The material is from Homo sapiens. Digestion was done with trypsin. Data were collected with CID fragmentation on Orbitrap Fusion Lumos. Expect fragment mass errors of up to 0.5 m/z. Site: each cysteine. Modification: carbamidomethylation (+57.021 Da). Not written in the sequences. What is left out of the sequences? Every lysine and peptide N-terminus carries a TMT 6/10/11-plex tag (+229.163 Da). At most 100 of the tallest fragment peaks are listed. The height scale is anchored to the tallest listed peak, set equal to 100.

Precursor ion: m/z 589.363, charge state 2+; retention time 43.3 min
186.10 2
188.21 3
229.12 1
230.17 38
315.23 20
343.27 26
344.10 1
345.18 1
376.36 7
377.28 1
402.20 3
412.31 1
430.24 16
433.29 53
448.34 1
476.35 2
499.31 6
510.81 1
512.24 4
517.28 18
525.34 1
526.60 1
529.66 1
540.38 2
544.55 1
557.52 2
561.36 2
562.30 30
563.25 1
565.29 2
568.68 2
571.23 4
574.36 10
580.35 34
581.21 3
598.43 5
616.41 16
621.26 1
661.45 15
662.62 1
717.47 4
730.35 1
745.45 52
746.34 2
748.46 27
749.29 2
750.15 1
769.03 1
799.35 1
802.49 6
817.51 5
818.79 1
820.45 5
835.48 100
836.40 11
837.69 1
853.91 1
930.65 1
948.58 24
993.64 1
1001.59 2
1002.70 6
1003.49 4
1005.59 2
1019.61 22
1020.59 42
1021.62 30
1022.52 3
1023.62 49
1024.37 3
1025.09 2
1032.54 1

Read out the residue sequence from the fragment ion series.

The precursor sits at m/z 589.363 with charge 2+, so the neutral mass is 1176.711 Da.

y ladder from the C-terminus, baseline water + proton = 19.018:
y1 376.36: +357.34 = K(+229.16)
y2 433.29: +56.93 = G
y3 562.30: +129.01 = E
y4 661.45: +99.15 = V
y5 748.46: +87.01 = S
y6 835.48: +87.02 = S
From the last y ion to the intact peptide (MH+): 342.24 = L/I with the terminal +229.16

Beginning at a proton (1.007), read the b ions from the N-terminus:
b1 343.27: +342.26 = L/I with the terminal +229.16
b2 430.24: +86.97 = S
b3 517.28: +87.04 = S
b4 616.41: +99.13 = V
b5 745.45: +129.04 = E
b6 802.49: +57.04 = G
The last b ion falls 357.22 short of MH+ minus water, which corresponds to K(+229.16)

Answer: the peptide is ISSVEGK, with calculated mass 1176.712 Da. Telling L from I takes more than these masses.

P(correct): 0.99
Fragment ions: a1 = 315.23, b1 = 343.27, y1 = 376.36, y1 M+1 = 377.28, b2 = 430.24, y2 = 433.29, b3-H2O = 499.31, b3 = 517.28, y3 = 562.30, y3 M+1 = 563.25, precursor-H2O^2 = 580.35, b4-H2O = 598.43, b4 = 616.41, y4 = 661.45, y4 M+1 = 662.62, a5 = 717.47, b5 = 745.45, b5 M+1 = 746.34, y5 = 748.46, y5 M+1 = 749.29, b6 = 802.49, y6-H2O = 817.51, y6 = 835.48, y6 M+1 = 836.40